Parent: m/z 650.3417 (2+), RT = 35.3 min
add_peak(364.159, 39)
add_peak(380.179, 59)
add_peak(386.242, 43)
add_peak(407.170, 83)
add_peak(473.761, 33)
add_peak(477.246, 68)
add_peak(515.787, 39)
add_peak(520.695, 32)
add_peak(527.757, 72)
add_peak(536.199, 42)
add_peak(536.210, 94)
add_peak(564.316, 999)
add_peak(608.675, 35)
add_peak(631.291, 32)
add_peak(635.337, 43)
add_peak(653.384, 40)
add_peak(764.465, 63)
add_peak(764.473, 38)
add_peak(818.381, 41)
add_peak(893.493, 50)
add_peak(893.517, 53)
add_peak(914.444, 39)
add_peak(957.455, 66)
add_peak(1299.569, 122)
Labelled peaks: y4 = 386.242, y8 = 764.465, y9 +E = 893.517, y10++ +H = 515.787, y11++ +P = 564.316, b4 = 407.170, b5 +E = 536.210, b9 = 914.444, b6-H2O = 631.291, int(PHEL) = 477.246
Sequence: GDPHELPPAPAAK
Conf.: fairly confident
PTMs: none | Calculated monoisotopic mass: 1298.6619 Da | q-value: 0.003

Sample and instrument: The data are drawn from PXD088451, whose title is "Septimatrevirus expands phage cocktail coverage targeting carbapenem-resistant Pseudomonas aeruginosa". Enzymatic digestion was performed using trypsin. Acquired on timsTOF HT.